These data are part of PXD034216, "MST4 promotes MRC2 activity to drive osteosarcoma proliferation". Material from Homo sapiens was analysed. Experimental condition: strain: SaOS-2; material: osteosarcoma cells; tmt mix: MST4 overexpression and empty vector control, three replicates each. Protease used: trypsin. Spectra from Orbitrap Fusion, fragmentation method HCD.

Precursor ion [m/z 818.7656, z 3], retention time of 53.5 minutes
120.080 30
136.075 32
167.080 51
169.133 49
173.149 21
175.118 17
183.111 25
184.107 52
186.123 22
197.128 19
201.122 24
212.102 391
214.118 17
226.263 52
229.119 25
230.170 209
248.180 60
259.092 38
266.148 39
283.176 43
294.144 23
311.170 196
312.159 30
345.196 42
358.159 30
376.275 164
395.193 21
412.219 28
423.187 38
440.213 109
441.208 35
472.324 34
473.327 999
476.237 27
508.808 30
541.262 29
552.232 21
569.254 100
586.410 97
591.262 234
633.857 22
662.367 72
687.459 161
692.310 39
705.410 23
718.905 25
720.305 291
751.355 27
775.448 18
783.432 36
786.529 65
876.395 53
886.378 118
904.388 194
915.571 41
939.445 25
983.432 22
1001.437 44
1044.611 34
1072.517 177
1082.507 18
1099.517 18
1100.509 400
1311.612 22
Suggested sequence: (tmt)-DMDEPSPVPNVEEVTLPK(tmt), 99%
Formula: C102[13C]8H178N22[15N]2O36S
Calculated mass: 2453.2765 Da
Precursor error: -0.6 ppm
Explained intensity: 84%
Backbone bonds with an ion: 15 of 17
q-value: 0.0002
Taxon: Homo sapiens
Measured neutral mass: 2453.275 Da
Order not shown by the fragments: P5-S6, P9-N10
Peak assignments: int(PV-CO) = 169.133; int(VT-H2O) = 183.111; int(PN-CO) = 184.107; int(NV-CO) = 186.123; int(PV) = 197.128; int(VT) = 201.122; int(PN) = 212.102; int(NV) = 214.118; int(VE) = 229.119; intact tag = 230.170; int(EE) = 259.092; int(VPN) = 311.170; b1 = 345.196; int(VEE) = 358.159; y1 = 376.275; int(PNVE) = 440.213; y2 = 473.327; b2 = 476.237; int(PNVEE) = 569.254; y3 = 586.410; b3 = 591.262; y4 = 687.459; a4 = 692.310; y11-NH3(2+) = 718.905; b4 = 720.305; y5 = 786.529; a6 = 876.395; b6-H2O = 886.378; b6 = 904.388; y6 = 915.571; b7-H2O = 983.432; b7 = 1001.437; y7 = 1044.611; a8 = 1072.517; b8-H2O = 1082.507; b8 = 1100.509; b10 = 1311.612